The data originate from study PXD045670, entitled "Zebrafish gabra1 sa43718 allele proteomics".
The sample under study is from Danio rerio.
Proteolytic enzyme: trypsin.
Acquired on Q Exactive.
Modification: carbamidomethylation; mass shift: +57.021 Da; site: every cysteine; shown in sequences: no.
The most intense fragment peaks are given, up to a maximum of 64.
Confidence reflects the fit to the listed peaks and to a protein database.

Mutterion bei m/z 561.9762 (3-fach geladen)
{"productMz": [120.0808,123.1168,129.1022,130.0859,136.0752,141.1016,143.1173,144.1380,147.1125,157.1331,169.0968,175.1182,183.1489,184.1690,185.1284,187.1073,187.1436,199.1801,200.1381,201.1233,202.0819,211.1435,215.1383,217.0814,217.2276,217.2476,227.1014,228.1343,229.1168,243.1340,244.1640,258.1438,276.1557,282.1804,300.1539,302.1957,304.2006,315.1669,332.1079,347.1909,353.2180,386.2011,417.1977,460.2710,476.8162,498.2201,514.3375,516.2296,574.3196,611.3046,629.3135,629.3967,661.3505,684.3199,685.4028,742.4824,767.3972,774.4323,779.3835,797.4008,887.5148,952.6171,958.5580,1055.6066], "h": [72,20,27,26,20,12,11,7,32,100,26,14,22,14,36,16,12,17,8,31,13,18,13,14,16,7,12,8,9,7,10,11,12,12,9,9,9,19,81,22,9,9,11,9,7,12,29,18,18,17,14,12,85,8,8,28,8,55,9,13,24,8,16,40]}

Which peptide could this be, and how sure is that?
AITDDLPALLSNLAEK
ID confidence: almost certain

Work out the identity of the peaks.
y1-H2O (129.1022), y1-NH3 (130.0859), internal PA-CO (141.1016), y1 (147.1125), a2 (157.1331), internal PA (169.0968), internal LP-CO (183.1489), b2 (185.1284), internal IT-CO (187.1436), internal NL-CO (200.1381), internal LS (201.1233), internal SN (202.0819), internal LP (211.1435), internal IT (215.1383), internal TD (217.0814), internal NL (228.1343), internal DL (229.1168), y2-H2O (258.1438), y2 (276.1557), internal LPA (282.1804), internal LSN (315.1669), internal TDD (332.1079), y3 (347.1909), internal SNLA (386.2011), y4 (460.2710), b5-H2O (498.2201), b5 (516.2296), y5 (574.3196), b6-H2O (611.3046), b6 (629.3135), y6 (661.3505), y7 (774.4323), b8-H2O (779.3835), b8 (797.4008), y8 (887.5148), y9 (958.5580), y10 (1055.6066)